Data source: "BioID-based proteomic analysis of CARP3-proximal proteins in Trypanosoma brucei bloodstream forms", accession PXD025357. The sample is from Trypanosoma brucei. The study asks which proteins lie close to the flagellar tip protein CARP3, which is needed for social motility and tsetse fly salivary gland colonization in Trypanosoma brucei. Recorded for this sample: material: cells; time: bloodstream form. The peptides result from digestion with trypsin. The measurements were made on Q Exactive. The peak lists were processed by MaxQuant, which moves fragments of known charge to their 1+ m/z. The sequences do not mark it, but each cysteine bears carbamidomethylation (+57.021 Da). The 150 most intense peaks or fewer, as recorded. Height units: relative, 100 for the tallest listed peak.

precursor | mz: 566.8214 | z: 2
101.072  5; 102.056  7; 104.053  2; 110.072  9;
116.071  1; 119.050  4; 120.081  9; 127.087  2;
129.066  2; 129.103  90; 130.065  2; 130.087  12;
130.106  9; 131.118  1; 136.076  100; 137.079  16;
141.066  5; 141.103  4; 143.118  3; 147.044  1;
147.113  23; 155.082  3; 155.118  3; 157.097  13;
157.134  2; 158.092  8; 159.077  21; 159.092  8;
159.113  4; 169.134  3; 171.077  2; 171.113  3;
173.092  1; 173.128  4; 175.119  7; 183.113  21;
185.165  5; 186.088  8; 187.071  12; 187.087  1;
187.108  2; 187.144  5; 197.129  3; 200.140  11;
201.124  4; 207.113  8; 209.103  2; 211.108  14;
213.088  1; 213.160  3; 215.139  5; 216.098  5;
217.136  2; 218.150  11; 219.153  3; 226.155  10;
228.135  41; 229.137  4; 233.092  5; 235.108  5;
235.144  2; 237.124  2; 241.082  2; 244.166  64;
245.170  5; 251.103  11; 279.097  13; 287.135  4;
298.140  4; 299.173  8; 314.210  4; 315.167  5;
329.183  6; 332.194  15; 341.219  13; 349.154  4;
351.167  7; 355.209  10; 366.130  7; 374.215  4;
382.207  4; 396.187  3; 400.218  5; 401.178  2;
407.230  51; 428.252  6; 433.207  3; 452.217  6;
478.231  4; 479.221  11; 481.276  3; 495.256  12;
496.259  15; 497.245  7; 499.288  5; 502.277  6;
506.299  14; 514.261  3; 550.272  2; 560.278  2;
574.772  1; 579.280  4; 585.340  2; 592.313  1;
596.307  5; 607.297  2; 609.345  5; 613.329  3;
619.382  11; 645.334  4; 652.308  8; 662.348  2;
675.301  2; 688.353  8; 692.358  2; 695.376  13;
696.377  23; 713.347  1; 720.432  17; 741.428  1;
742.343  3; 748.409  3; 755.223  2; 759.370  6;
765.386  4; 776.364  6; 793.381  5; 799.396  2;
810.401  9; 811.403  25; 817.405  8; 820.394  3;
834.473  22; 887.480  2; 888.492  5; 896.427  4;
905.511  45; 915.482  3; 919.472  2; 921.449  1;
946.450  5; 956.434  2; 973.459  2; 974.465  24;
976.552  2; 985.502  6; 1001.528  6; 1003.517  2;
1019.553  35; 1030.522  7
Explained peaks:
y1: 147.113
y2: 244.166
y3: 407.230
y4: 506.299
y5: 619.382
y6: 720.432
y7: 834.473
y8: 905.511
y9: 1019.553
b2: 228.135
b3: 299.173
b5: 514.261
y1-18: 129.103
y1-17: 130.087
y2-18: 226.155
y8-17: 888.492
b2-17: 211.108
b4-17: 396.187
a2: 200.140
int. NA-28: 158.092
int. LV-28: 185.165
int. NA: 186.088
int. TL-28: 187.144
int. TL-18: 197.129
int. LV: 213.160
int. TL: 215.139
int. NT: 216.098
int. ANT: 287.135
int. TLV: 314.210
int. NTL: 329.183
int. ANTL: 400.218
int. NANT: 401.178
int. NTLV: 428.252
imm(Y): 136.076
y1-18 M+1: 130.106
imm(Y) M+1: 137.079
b2 M+1: 229.137
y2 M+1: 245.170
Matches:
  INANTLVYPK [firm, 99%]
Calculated monoisotopic mass: 1131.6288 Da | Mass error: -0.5 ppm | Protein: Uncharacterized protein (Tb07.26A24.930, Q57X63) | Protein positions: 37-46 | Order taken from the database: none